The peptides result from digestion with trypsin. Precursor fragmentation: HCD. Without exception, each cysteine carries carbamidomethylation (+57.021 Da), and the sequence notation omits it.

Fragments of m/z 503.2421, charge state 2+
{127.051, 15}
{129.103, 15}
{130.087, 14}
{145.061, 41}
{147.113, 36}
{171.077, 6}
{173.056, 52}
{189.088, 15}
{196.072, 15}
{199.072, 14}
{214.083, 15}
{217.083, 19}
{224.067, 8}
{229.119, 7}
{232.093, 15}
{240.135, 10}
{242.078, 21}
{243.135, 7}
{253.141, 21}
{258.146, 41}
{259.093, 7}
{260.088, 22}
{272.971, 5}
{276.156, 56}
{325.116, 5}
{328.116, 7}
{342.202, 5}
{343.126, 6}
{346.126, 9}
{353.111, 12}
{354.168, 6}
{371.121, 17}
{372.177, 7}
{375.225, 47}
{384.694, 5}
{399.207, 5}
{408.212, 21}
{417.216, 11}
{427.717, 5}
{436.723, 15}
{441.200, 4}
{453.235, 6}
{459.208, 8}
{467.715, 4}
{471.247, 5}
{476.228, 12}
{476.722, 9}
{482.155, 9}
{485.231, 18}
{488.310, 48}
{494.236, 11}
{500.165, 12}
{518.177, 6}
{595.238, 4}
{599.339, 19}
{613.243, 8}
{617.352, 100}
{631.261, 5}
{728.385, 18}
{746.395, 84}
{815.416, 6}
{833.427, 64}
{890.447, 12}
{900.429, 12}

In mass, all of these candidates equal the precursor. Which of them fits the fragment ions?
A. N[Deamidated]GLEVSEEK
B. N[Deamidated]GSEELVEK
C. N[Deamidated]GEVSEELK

Option: B; peptide: N[Deamidated]GSEELVEK. b and y ions matched in the spectrum: 6 for A, 13 for B and 5 for C.

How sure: very high
Peaks accounted for: 617.352 y5 | 746.395 y6 | 833.427 y7 | 276.156 y2 | 173.056 b2 | 488.310 y4 | 375.225 y3 | 258.146 y2-H2O | 145.061 a2 | 147.113 y1 | 260.088 b3 | 242.078 b3-H2O | 408.212 y7-H2O²⁺ | 599.339 y5-H2O | 217.083 int. SE | 728.385 y6-H2O | 371.121 b4-H2O | 232.093 a3 | 129.103 y1-H2O | 189.088 int. SE-CO | 436.723 y8-H2O²⁺ | 130.087 y1-NH3 | 199.072 int. SE-H2O | 890.447 y8 | 500.165 b5-H2O | 417.216 y7²⁺ | 494.236 precursor-H2O²⁺ | 346.126 int. SEE | 459.208 int. SEEL | 613.243 b6-H2O | 243.135 int. EL | 259.093 int. EE | 229.119 int. VE | 372.177 int. EEL | 328.116 int. SEE-H2O | 815.416 y7-H2O | 354.168 int. EEL-H2O | 518.177 b5 | 631.261 b6 | 471.247 int. EELV | 342.202 int. ELV